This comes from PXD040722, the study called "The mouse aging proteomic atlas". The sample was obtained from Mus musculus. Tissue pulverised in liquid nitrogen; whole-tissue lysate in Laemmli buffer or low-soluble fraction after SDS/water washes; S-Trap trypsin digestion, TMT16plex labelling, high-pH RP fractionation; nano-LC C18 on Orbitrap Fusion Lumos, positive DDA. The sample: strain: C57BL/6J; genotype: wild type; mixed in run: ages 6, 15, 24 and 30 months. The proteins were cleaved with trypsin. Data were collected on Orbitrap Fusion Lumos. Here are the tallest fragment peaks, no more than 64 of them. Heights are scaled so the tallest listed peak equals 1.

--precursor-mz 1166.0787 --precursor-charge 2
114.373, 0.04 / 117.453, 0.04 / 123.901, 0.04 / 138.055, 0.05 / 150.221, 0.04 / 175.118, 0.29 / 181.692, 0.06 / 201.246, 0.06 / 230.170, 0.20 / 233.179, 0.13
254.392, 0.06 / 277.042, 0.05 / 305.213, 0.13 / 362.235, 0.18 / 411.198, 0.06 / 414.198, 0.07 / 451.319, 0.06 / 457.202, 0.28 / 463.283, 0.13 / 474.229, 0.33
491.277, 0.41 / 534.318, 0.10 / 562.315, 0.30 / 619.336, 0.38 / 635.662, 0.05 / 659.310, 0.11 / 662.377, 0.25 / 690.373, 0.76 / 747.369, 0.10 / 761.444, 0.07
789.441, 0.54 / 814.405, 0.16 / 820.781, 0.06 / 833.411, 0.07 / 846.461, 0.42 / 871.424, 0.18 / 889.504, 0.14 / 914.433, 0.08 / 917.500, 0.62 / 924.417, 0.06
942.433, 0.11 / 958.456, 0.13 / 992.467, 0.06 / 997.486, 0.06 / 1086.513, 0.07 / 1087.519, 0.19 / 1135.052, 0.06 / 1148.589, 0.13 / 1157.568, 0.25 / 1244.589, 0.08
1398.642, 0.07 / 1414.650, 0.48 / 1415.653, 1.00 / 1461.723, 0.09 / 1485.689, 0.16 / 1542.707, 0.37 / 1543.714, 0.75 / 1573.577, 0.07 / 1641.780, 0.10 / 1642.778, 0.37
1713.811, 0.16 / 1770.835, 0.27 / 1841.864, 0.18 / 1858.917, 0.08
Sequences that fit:
- (+304.21)-GEAGAVGAP(+15.99)GSAGASGP(+15.99)GGLP(+15.99)GER 75%
Observed mass: 2330.143 Da
Peaks accounted for: y1 at 175.12 | y4 at 474.23 | y8 at 814.41 | y9 at 871.42 | y10 at 958.46 | y12 at 1086.51 | y14 at 1244.59 | y16 at 1414.65 | y17 at 1485.69 | y18 at 1542.71 | y19 at 1641.78 | b1 at 362.24 | b2 at 491.28 | b3 at 562.32 | b4 at 619.34 | b5 at 690.37 | b6 at 789.44 | b7 at 846.46 | b8 at 917.50 | y4-17 at 457.20 | a2 at 463.28 | a3 at 534.32 | a5 at 662.38 | a6 at 761.44 | a8 at 889.50 | intact tag at 305.21